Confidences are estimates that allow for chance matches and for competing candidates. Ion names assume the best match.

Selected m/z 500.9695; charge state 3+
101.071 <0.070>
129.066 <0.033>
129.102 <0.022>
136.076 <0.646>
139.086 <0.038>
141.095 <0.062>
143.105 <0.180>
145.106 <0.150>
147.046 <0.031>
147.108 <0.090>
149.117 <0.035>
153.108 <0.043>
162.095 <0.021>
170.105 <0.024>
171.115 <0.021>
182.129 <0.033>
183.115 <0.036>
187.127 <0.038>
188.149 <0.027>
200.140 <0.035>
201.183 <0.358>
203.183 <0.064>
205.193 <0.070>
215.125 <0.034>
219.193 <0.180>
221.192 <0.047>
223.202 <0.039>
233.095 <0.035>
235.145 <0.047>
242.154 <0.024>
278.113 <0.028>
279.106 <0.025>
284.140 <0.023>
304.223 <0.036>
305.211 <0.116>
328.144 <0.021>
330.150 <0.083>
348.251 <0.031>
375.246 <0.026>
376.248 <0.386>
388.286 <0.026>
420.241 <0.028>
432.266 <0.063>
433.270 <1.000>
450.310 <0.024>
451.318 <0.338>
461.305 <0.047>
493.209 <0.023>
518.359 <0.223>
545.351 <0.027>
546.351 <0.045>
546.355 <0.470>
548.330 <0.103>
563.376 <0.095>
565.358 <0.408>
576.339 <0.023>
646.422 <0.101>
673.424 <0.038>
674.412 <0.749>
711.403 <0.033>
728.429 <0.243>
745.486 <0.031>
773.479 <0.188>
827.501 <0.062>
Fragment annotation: 451.318 = y1 +K[iTRAQ8plex], 565.358 = y2 +N, 728.429 = y3 +Y, 827.501 = y4 +V, 376.248 = b1 +[iTRAQ8plex]-A, 433.270 = b2 +G, 546.355 = b3 +L, 674.412 = b4 +Q, 773.479 = b5 +V, 548.330 = y2-NH3, 711.403 = y3-NH3, 348.251 = a1, 518.359 = a3, 745.486 = a5, 278.113 = internal YN, 101.071 = immonium Q, 136.076 = immonium Y, 305.211 = whole tag
Candidate peptides:
#1 [iTRAQ8plex]-AGLQVYNK[iTRAQ8plex] | 0.99
PTMs: an iTRAQ 8-plex tag on the N-terminus and an iTRAQ 8-plex tag on K8
Chemical formula: C54[13C]14H113N17[15N]2O18
Theoretical neutral mass: 1499.8921 Da
Bonds covered: 7 of 7
Residues whose order the peaks leave open: none

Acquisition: The sample under study is from Homo sapiens. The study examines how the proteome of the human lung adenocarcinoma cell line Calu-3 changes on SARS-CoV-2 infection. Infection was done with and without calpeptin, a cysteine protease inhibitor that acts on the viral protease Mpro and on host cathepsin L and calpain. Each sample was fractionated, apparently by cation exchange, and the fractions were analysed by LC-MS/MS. Sample details: strain: Calu-3; material: cells. Proteins were digested with trypsin. Run on TripleTOF 5600.